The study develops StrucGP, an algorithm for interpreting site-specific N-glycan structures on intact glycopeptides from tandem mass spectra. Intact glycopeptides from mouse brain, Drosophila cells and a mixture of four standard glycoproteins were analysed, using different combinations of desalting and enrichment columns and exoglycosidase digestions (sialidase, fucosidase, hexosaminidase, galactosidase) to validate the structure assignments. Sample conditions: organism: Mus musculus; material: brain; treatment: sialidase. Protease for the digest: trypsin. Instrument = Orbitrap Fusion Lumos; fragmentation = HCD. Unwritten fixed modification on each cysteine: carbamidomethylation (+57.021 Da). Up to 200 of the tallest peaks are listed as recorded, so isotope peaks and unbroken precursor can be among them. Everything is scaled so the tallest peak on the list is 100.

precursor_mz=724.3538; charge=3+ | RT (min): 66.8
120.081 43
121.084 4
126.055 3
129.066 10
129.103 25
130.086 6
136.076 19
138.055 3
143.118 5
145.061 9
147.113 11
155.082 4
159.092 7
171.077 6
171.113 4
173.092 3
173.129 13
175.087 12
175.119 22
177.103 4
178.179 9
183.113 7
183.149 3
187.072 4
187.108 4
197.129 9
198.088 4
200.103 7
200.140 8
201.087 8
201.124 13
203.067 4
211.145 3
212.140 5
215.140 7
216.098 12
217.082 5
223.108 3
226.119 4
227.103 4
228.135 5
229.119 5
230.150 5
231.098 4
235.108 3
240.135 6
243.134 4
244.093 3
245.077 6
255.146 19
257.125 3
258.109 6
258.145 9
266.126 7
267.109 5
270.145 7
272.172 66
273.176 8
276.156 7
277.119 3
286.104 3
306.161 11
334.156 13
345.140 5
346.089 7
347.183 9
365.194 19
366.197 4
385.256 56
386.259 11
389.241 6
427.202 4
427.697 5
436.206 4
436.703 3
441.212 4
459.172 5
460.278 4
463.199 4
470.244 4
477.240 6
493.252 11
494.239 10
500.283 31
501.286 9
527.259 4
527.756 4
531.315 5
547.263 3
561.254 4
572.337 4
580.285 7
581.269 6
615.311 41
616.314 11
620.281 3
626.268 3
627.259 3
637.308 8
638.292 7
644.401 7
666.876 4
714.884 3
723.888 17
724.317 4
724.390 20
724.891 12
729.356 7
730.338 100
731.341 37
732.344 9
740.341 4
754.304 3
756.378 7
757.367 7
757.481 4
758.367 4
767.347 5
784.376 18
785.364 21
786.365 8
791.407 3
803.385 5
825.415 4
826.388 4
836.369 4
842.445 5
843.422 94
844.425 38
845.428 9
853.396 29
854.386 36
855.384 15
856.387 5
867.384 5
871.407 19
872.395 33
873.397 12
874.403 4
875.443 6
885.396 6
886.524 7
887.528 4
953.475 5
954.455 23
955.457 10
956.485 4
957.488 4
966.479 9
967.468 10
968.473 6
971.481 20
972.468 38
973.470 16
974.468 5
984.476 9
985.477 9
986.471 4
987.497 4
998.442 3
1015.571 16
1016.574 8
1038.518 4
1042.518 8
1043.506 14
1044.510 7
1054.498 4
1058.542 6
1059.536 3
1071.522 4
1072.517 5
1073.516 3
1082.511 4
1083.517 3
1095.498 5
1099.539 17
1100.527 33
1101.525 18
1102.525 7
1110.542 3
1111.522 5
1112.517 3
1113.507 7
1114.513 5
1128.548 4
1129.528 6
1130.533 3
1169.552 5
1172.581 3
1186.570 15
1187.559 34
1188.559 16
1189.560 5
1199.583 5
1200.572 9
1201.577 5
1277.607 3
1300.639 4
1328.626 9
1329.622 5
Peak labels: nothing assigned
Proposed sequence: no peptide assigned